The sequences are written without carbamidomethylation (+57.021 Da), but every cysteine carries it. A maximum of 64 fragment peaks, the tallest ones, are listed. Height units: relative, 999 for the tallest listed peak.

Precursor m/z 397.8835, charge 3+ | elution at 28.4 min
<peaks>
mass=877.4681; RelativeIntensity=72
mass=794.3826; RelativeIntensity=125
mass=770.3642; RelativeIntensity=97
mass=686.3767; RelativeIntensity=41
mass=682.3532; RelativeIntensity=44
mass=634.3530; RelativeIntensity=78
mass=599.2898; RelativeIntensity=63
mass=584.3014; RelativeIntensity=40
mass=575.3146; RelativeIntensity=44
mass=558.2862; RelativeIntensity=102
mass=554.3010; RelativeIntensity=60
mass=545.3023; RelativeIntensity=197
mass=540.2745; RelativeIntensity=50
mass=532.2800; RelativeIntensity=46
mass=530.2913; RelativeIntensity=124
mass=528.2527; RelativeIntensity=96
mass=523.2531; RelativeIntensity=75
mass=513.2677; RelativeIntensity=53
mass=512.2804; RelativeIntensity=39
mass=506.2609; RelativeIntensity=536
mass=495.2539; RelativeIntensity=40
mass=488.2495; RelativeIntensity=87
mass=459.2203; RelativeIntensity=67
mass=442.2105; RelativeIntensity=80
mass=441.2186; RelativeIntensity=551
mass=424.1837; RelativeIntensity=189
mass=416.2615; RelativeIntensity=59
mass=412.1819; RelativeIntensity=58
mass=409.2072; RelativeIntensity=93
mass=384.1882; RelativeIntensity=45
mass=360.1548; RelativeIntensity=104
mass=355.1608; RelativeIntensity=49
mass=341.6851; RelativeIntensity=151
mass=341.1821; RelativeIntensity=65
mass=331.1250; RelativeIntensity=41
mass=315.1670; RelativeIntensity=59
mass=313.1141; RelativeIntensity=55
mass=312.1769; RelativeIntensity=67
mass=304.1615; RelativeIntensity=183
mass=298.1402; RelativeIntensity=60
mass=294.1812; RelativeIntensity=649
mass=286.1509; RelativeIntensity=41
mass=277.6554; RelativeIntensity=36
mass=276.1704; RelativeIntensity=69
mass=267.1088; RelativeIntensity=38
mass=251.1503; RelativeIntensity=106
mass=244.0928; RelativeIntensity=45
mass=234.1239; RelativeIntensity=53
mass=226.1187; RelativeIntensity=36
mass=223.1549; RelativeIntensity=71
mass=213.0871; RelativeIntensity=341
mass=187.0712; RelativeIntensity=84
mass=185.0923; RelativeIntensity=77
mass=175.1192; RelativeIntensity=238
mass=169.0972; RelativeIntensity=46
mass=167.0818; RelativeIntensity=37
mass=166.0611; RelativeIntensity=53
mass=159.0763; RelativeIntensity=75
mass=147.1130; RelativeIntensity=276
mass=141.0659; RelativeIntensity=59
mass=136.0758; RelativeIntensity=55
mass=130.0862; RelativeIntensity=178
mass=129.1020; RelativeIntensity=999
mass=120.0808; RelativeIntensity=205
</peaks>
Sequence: none found

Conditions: Recorded for this sample: organism: Cuerna striata; material: spermatostyles (pooled from several males); extract: SDS-PAGE gel slice, in-gel tryptic digest; fraction: gel slice 2. Enzyme: trypsin. Note that the instrument was Orbitrap Fusion Lumos.